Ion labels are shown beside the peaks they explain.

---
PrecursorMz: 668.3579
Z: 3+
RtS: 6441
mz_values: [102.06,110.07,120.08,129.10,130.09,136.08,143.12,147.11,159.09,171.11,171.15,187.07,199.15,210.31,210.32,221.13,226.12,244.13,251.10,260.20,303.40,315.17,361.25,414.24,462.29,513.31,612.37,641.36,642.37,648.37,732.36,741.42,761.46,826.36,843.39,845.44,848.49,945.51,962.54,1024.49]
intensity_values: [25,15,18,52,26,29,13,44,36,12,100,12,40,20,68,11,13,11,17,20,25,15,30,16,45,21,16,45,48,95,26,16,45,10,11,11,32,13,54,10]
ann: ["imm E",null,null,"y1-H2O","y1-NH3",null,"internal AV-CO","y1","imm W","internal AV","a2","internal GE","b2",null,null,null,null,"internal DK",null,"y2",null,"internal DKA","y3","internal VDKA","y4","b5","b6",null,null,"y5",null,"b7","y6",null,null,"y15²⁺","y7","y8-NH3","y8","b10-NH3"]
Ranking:
1) VVDKAVENGENSLWTTLK, probability 0.99
Modifications: none; Elemental formula: C88H143N23O30; Theoretical neutral mass: 2002.0371 Da; Bond coverage: 13 of 17; Source protein: MICOS complex subunit Mic60 (Mitofilin, P91928); Location: 258-275; Protein's organism: Drosophila melanogaster; Precursor neutral mass: 2002.052 Da; Residues whose order the peaks leave open: K4-A5, N8-E10

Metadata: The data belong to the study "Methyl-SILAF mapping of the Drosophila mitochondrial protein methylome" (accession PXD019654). The sample material stems from Drosophila melanogaster. Digestion protease: trypsin. Which fragmentation method? HCD.